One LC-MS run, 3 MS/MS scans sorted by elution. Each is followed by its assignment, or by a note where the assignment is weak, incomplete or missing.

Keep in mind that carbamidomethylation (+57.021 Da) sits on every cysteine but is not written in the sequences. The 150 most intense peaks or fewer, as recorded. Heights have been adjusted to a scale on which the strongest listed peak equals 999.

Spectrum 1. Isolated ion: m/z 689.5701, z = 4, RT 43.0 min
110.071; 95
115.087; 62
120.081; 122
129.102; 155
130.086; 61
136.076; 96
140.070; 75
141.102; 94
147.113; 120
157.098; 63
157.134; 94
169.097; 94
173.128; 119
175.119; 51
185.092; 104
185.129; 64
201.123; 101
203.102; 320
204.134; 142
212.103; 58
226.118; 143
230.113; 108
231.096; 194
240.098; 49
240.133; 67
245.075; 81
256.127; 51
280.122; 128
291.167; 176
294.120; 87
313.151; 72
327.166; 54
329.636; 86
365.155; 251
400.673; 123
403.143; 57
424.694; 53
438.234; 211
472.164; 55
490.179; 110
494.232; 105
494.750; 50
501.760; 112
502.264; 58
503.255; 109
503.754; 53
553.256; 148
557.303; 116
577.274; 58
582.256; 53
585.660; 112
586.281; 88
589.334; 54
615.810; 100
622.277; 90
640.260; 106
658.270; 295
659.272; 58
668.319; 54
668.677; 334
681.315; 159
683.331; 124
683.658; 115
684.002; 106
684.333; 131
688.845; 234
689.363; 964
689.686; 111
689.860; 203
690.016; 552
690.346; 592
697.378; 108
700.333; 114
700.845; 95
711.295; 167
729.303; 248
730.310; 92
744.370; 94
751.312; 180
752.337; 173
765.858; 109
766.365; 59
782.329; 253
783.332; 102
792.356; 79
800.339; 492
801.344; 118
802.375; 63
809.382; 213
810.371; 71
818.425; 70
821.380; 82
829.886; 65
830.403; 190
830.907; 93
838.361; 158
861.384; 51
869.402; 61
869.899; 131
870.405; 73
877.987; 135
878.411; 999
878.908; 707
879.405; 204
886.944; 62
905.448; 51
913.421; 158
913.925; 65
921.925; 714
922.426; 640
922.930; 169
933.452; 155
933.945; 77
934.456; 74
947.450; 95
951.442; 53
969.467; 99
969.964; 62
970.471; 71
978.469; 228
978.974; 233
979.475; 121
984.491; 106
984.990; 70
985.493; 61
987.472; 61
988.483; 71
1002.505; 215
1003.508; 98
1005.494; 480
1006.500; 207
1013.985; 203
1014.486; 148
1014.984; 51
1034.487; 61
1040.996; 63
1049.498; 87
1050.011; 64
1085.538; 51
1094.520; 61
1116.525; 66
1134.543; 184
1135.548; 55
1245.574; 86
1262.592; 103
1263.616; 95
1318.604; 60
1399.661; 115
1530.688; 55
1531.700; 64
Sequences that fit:
* TEGDSPAAALSPQMHQEPVQQDFSGK (99%)
Share of listed intensity explained: 60% | Protein's organism: Mus musculus
Peak annotations: 147.113 y1; 204.134 y2; 291.167 y3; 438.234 y4; 553.256 y5; 681.315 y6; 809.382 y7; 1005.494 y9; 503.255 y9(2+); 1134.543 y10; 1262.592 y11; 1399.661 y12; 700.333 y12(2+); 1530.688 y13; 765.858 y13(2+); 829.886 y14(2+); 878.411 y15(2+); 921.925 y16(2+); 978.469 y17(2+); 1013.985 y18(2+); 1049.498 y19(2+); 231.096 b2; 403.143 b4; 490.179 b5; 658.270 b7; 729.303 b8; 800.339 b9; 913.421 b10; 129.102 y1-H2O; 130.086 y1-NH3; 792.356 y7-NH3; 987.472 y9-H2O; 988.483 y9-NH3; 494.750 y9-NH3(2+); 1116.525 y10-H2O; 1245.574 y11-NH3; 821.380 y14-NH3(2+); 869.402 y15-H2O(2+); 869.899 y15-NH3(2+); 969.467 y17-H2O(2+); 1040.996 y19-NH3(2+); 1318.604 y25-H2O(2+); 472.164 b5-H2O; 640.260 b7-H2O; 711.295 b8-H2O; 782.329 b9-H2O; 802.375 b16-H2O(2+); 203.102 a2; 141.102 PA-CO internal; 157.098 SP-CO internal; 157.134 AL-CO internal; 169.097 PA internal; 173.128 LS-CO internal; 185.092 SP internal; 185.129 AL internal; 201.123 LS internal; 226.118 PQ internal; 240.133 PAA internal; 256.127 SPA internal; 313.151 SPQ internal; 327.166 SPAA internal; 622.277 PQMHQ internal; 110.071 immonium H; 120.081 immonium F; 503.754 y9(2+)+i; 659.272 b7+i; 730.310 b8+i; 766.365 y13(2+)+i; 783.332 b9-H2O+i; 801.344 b9+i; 870.405 y15-NH3(2+)+i; 878.908 y15(2+)+i; 879.405 y15(2+)+2i; 922.426 y16(2+)+i; 922.930 y16(2+)+2i; 969.964 y17-H2O(2+)+i; 970.471 y17-H2O(2+)+2i; 978.974 y17(2+)+i; 979.475 y17(2+)+2i; 1006.500 y9+i; 1014.486 y18(2+)+i; 1014.984 y18(2+)+2i; 1135.548 y10+i; 1531.700 y13+i

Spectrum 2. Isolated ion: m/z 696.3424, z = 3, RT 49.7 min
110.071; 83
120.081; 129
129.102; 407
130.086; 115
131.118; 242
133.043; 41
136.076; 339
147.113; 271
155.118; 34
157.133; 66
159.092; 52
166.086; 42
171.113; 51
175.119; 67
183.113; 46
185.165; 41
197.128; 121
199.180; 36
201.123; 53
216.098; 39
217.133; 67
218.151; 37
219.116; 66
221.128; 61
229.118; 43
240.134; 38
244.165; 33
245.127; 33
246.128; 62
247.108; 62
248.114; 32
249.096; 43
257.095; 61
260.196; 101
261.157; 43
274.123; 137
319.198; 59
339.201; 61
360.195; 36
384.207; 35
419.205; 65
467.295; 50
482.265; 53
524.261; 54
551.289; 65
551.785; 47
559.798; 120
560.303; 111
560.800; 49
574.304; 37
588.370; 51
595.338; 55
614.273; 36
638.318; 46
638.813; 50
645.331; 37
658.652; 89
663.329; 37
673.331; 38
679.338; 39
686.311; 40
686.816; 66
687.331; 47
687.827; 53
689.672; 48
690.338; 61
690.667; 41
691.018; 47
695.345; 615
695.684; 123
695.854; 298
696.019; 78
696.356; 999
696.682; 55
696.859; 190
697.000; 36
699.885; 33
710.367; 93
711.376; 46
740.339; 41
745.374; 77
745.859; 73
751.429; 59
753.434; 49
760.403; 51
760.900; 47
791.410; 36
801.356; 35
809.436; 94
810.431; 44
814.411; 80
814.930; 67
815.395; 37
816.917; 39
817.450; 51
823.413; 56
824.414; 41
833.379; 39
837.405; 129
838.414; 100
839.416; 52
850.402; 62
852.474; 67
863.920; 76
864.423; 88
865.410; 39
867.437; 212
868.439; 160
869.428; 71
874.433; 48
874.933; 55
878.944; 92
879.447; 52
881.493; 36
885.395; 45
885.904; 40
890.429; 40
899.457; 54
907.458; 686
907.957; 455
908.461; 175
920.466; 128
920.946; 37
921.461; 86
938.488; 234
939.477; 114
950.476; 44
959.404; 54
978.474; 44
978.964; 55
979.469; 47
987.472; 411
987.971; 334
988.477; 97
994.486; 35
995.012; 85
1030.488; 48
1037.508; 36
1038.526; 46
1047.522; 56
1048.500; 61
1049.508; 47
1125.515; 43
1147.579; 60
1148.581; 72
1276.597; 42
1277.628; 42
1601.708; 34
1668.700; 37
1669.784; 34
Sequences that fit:
* LCGENDRLNYTYSQLLK (99%)
Share of listed intensity explained: 31%
Peak annotations: 147.113 y1; 260.196 y2; 588.370 y5; 751.429 y6; 852.474 y7; 699.885 y11(2+); 878.944 y14(2+); 907.458 y15(2+); 987.472 y16(2+); 658.652 y16(3+); 274.123 b2; 129.102 y1-H2O; 130.086 y1-NH3; 978.474 y16-H2O(2+); 978.964 y16-NH3(2+); 246.128 a2; 690.338 prec-H2O(3+); 133.043 immonium C(cam); 136.076 immonium Y; 690.667 prec-H2O(3+)+i; 879.447 y14(2+)+i; 907.957 y15(2+)+i; 908.461 y15(2+)+2i; 979.469 y16-NH3(2+)+i; 987.971 y16(2+)+i; 988.477 y16(2+)+2i

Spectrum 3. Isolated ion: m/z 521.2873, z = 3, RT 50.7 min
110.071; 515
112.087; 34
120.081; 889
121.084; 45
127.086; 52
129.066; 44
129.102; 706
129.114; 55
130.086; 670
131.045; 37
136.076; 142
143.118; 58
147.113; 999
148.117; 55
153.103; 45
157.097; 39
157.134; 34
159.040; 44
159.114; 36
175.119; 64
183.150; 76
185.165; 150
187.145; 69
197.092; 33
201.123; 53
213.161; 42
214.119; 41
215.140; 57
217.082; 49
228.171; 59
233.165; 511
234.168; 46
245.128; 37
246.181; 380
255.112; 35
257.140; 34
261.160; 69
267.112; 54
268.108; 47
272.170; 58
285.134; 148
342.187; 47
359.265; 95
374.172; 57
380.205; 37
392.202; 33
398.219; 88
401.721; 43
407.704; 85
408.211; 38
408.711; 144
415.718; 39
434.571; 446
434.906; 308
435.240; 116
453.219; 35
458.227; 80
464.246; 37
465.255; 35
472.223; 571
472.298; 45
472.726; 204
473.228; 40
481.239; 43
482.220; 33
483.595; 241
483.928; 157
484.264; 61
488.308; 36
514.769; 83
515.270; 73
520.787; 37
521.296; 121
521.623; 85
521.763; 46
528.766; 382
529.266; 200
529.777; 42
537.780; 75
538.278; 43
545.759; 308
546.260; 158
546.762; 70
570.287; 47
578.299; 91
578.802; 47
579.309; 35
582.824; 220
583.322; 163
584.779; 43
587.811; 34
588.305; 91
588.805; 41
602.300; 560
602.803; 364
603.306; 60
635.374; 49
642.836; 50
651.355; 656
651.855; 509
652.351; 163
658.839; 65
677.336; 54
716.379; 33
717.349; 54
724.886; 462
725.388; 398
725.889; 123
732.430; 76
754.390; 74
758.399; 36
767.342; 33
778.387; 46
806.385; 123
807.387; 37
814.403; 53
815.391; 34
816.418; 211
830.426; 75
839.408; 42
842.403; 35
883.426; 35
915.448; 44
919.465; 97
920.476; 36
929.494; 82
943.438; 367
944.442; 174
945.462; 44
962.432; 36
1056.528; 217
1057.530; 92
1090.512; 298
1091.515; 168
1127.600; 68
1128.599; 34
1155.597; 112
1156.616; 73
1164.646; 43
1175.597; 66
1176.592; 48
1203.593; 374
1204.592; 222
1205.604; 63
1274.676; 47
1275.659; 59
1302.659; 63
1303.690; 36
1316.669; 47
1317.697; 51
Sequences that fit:
* IFHERFPFELVK (50%)
* IFHERFPFEIVK (50%)
Leucine and isoleucine cannot be told apart here.
Peak annotations under the best match: 147.113 y1; 246.181 y2; 359.265 y3; 488.308 y4; 635.374 y5; 732.430 y6; 1164.646 y9; 582.824 y9(2+); 651.355 y10(2+); 434.571 y10(3+); 724.886 y11(2+); 483.595 y11(3+); 261.160 b2; 398.219 b3; 342.187 b5(2+); 830.426 b6; 415.718 b6(2+); 464.246 b7(2+); 537.780 b8(2+); 1203.593 b9; 602.300 b9(2+); 1316.669 b10; 658.839 b10(2+); 129.102 y1-H2O; 130.086 y1-NH3; 228.171 y2-H2O; 642.836 y10-NH3(2+); 716.379 y11-NH3(2+); 380.205 b3-H2O; 233.165 a2; 1175.597 a9; 185.165 LV-CO internal; 213.161 LV internal; 245.128 FP internal; 257.140 FH-CO internal; 285.134 FH internal; 374.172 PFE internal; 110.071 immonium H; 112.087 immonium R-NH3; 120.081 immonium F; 129.114 immonium R; 121.084 immonium F+i; 148.117 y1+i; 234.168 a2+i; 434.906 y10(3+)+i; 435.240 y10(3+)+2i; 483.928 y11(3+)+i; 484.264 y11(3+)+2i; 538.278 b8(2+)+i; 583.322 y9(2+)+i; 602.803 b9(2+)+i; 603.306 b9(2+)+2i; 651.855 y10(2+)+i; 652.351 y10(2+)+2i; 725.388 y11(2+)+i; 725.889 y11(2+)+2i; 1176.592 a9+i; 1204.592 b9+i; 1205.604 b9+2i

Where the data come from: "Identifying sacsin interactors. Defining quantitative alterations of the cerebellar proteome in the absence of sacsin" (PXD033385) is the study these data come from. The study's record names Homo sapiens and Mus musculus. Experimental condition: strain: C57BL/6; material: cerebellum; genotype: wild type; extract: whole tissue lysate (8 M urea); method: Orbitrap Exploris 480. Digest: trypsin. MS/MS fragmentation: HCD.